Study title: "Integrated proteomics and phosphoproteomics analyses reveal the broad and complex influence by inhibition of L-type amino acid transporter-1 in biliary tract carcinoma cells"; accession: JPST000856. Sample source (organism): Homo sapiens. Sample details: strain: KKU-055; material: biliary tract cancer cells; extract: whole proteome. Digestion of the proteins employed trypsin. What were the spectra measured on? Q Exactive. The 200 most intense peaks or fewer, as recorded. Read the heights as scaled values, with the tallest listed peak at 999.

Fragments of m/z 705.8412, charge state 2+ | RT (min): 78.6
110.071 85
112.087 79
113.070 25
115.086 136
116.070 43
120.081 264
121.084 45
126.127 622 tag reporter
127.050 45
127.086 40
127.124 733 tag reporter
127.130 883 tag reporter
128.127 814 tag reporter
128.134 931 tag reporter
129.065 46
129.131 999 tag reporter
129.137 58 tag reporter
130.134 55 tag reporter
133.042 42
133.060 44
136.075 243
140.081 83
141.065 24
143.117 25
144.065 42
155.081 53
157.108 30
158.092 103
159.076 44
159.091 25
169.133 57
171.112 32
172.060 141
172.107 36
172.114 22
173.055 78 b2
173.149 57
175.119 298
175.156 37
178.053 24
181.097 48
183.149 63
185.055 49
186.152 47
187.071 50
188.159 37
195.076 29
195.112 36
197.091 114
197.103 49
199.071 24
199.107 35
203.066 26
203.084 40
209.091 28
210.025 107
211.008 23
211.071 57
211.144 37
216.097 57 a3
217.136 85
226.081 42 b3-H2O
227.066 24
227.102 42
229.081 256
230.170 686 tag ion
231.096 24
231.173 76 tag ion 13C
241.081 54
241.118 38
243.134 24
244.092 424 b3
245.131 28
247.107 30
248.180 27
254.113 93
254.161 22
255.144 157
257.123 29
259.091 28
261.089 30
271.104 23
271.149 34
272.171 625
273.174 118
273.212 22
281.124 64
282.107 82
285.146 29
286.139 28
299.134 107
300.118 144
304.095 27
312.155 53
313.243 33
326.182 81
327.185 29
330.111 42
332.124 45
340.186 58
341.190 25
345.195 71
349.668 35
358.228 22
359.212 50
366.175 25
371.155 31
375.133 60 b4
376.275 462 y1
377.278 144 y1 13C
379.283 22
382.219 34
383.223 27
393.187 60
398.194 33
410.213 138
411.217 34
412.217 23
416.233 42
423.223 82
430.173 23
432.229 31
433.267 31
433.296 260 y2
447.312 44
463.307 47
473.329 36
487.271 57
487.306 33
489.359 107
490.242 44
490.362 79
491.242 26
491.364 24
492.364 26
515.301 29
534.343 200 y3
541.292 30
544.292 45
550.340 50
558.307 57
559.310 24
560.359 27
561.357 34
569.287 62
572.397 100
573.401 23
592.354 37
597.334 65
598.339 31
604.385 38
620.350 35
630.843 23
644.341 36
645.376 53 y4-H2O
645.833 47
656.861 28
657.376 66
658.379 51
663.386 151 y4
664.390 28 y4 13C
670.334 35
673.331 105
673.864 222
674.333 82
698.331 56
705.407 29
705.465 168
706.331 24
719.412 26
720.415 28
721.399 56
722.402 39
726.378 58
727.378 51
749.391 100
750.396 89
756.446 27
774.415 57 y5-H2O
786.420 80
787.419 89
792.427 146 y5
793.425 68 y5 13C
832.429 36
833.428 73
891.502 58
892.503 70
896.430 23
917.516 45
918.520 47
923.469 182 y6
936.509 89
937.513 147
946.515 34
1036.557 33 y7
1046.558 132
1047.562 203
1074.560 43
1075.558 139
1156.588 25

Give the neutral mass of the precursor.
The calculation (m/z − 1.00728) × 2 returns 1409.668 Da.

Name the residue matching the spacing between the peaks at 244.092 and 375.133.
The spacing comes out at 131.041. That corresponds to methionine (M), residue mass 131.040.

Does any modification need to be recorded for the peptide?
Yes, the peptide bears a TMT 6/10/11-plex tag on K11.

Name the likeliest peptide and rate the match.
GDAMIMEETGK[+229.1629] (confidence 0.99)